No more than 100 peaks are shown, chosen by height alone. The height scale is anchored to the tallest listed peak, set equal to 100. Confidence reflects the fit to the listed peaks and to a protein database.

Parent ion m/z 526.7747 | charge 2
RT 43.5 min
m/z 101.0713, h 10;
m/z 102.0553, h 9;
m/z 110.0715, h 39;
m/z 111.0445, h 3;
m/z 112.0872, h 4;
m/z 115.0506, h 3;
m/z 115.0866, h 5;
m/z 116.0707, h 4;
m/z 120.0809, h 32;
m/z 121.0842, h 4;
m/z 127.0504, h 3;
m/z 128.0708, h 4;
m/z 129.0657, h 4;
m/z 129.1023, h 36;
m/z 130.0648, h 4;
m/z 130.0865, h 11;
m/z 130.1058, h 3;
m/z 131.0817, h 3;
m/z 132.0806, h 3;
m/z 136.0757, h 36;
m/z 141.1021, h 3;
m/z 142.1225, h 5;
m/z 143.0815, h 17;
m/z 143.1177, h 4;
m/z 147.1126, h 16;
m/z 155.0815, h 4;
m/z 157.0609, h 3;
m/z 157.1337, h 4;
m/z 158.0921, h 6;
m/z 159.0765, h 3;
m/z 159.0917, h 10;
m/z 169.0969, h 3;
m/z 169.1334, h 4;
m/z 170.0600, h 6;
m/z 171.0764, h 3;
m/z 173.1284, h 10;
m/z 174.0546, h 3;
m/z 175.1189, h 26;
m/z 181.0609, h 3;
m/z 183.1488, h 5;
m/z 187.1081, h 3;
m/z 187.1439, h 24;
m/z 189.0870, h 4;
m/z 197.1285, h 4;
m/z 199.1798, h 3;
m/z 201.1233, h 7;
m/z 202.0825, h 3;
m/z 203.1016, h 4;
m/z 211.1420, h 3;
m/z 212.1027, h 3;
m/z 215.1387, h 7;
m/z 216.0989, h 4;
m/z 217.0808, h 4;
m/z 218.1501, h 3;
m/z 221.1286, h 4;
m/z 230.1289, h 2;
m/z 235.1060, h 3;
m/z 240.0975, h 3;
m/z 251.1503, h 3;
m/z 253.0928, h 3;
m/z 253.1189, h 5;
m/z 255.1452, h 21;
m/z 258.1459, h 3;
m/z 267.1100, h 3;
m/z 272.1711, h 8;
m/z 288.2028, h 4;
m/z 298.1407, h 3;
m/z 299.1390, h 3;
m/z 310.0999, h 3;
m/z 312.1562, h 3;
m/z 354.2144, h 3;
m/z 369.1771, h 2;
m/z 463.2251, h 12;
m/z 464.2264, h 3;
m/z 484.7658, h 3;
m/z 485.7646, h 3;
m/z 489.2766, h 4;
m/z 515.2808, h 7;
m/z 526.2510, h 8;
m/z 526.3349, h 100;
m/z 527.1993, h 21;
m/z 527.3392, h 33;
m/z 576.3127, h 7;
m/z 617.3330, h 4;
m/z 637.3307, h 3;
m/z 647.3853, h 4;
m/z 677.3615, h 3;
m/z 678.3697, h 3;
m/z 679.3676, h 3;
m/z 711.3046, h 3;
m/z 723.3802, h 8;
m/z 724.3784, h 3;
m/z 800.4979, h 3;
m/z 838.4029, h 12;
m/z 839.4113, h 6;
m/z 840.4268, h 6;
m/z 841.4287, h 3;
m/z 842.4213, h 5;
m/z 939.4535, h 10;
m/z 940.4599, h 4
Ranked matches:
* ITDFISSNR (0.99)
Modifications: none | Elemental formula: C45H73N13O16 | Error: +4.8 ppm | Backbone bonds with an ion: 6 of 8
Assigned peaks:
y1: 175.1189
y4: 463.2251
y5: 576.3127
y6: 723.3802
y7: 838.4029
y8: 939.4535
b2: 215.1387
y1-NH3: 158.0921
b2-H2O: 197.1285
b3-H2O: 312.1562
a2: 187.1439
immonium R-NH3: 112.0872
immonium F: 120.0809
immonium F iso1: 121.0842
y4 iso1: 464.2264
y6 iso1: 724.3784
y7 iso1: 839.4113
y8 iso1: 940.4599

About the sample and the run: The sample material stems from Drosophila melanogaster. Enzymatic digestion was performed using trypsin. Instrument: Q Exactive; fragmentation: HCD.